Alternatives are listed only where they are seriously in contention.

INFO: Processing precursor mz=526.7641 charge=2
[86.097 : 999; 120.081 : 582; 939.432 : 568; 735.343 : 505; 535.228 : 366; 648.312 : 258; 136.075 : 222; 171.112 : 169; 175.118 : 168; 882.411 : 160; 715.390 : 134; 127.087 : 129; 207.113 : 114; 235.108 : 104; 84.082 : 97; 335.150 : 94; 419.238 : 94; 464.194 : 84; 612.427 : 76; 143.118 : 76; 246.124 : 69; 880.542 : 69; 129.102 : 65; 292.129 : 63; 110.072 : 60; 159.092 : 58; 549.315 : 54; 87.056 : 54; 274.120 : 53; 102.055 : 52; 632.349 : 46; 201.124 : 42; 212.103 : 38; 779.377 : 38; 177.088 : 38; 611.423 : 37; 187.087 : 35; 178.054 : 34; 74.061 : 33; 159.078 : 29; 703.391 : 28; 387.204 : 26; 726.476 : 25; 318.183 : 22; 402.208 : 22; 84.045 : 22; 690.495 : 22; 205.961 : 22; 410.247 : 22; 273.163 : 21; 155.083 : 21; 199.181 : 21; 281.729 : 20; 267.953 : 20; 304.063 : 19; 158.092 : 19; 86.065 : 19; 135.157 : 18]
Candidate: IGFSLAEC(cam)R
Estimated confidence: 99%
Mods: carbamidomethylation on C8
Calculated mass: 1051.5121 Da
Precursor mass error: +1.5 ppm
Explained intensity: 72%
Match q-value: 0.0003
Neutral mass: 1051.514 Da
Interpreted peaks: 175.12 y1, 335.15 y2, 464.19 y3, 535.23 y4, 648.31 y5, 735.34 y6, 882.41 y7, 939.43 y8, 171.11 b2, 318.18 b3, 158.09 y1-NH3, 387.20 b4-H2O, 143.12 a2, 201.12 int SL, 207.11 int FS-CO, 235.11 int FS, 274.12 int GFS-H2O, 292.13 int GFS, 84.05 imm E-H2O, 86.10 imm L/I, 102.06 imm E, 120.08 imm F

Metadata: In terms of species, the sample is from Pseudomonas aeruginosa BWHPSA046. The sample: strain: PAO1; material: total cell lysate; extract: streptavidin enrichment of desthiobiotin-clicked proteins. The peptides come from proteins digested with trypsin. For these measurements the instrument was Q Exactive Plus. Charge deconvolution was applied to those fragments whose charge was readable.